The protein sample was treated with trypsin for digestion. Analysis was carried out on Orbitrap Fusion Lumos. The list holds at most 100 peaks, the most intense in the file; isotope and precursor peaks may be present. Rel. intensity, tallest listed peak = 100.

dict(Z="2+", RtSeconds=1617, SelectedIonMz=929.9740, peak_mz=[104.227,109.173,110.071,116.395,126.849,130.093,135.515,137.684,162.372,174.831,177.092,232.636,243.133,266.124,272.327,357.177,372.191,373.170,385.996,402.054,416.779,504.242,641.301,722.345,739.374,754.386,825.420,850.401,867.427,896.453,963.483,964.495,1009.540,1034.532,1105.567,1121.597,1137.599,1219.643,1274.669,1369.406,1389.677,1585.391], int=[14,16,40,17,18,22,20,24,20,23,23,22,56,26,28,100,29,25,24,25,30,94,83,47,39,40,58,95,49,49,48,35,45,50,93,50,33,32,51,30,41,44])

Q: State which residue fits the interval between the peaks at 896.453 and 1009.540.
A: Taking the difference yields 113.087, in agreement with leucine or isoleucine (L/I), residue mass 113.084.

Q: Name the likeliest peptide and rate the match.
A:
1) LENIDHQIAALHNQDK (99%)

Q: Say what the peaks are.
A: 110.071 imm H, 243.133 b2, 266.124 internal-HQ, 357.177 b3, 372.191 y3-H2O, 373.170 y3-NH3, 504.242 y4, 641.301 y5, 722.345 b6, 754.386 y6, 825.420 y7, 850.401 b7, 896.453 y8, 963.483 b8, 1009.540 y9, 1034.532 b9, 1105.567 b10, 1137.599 y10, 1274.669 y11, 1389.677 y12

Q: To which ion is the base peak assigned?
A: That peak, m/z 357.177, is b3: the first 3 residues (LEN), charge 1+.

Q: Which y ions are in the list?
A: y4, y5, y6, y7, y8, y9, y10, y11 and y12.

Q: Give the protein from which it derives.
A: TIGR00374 family protein (CTM46_08270, A0A2D3LLF6), residues 208 to 223; number of other genes with the same peptide: 9.